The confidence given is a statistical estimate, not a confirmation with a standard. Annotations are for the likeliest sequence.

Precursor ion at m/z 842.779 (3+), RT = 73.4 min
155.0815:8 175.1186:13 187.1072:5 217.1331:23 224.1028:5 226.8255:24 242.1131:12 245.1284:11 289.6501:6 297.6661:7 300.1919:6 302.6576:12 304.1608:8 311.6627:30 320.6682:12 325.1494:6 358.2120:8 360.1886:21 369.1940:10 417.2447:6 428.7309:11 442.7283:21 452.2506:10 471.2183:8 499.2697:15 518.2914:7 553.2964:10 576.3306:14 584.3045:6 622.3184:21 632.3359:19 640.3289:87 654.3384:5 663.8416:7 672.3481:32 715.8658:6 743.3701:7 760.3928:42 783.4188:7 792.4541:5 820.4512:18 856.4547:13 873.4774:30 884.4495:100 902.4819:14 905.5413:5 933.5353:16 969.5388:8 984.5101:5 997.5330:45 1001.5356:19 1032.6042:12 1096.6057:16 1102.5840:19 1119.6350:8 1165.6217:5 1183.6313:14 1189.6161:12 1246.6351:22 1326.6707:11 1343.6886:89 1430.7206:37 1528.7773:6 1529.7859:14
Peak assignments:
175.1186: y1 +R
304.1608: y2 +E
417.2447: y3 +I
518.2914: y4 +T
632.3359: y5 +N
760.3928: y6 +Q
873.4774: y7 +I
1001.5356: y8 +Q
1102.5840: y9 +T
1189.6161: y10 +S
1246.6351: y11 +G
1343.6886: y12 +P
672.3481: y12++
1430.7206: y13 +S
715.8658: y13++
1529.7859: y14 +V
452.2506: b1 +(tmtpro)-M(ox)
553.2964: b2 +T
640.3289: b3 +S
884.4495: b5 +PF
997.5330: b6 +L
1096.6057: b7 +V
1183.6313: b8 +S
743.3701: y6-NH3
856.4547: y7-NH3
428.7309: y7-NH3++
984.5101: y8-NH3
1326.6707: y12-NH3
663.8416: y12-NH3++
576.3306: b3-CH4SO
622.3184: b3-H2O
820.4512: b5-CH4SO
933.5353: b6-CH4SO
1032.6042: b7-CH4SO
1119.6350: b8-CH4SO
1165.6217: b8-H2O
969.5388: a6
155.0815: PG internal
187.1072: VS internal
217.1331: PF-CO internal
224.1028: SPG-H2O internal
242.1131: SPG internal
245.1284: PF internal
300.1919: LVS internal
358.2120: PFL internal
471.2183: PGSTQ internal
584.3045: PGSTQI internal
Top hit: (tmtpro)-M(ox)TSPFLVSPGSTQIQNTIER (99%)
Mods: a TMTpro tag on the N-terminus and oxidation on M1
Theoretical neutral mass: 2525.3120 Da
Share of listed intensity explained: 82%
Backbone bonds with an ion: 18 of 19
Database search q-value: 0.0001
Protein match: Aconitate hydratase A (leuC, Q6MJJ3)
Residues: 387-406
Species: Bdellovibrio bacteriovorus
Precursor neutral mass: 2525.315 Da

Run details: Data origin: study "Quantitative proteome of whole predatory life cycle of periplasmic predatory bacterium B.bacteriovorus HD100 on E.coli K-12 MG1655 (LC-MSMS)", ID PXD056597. The sample was taken from Bdellovibrio bacteriovorus HD100. Digested with trypsin. Tandem mass spectra were obtained on Orbitrap Fusion Lumos.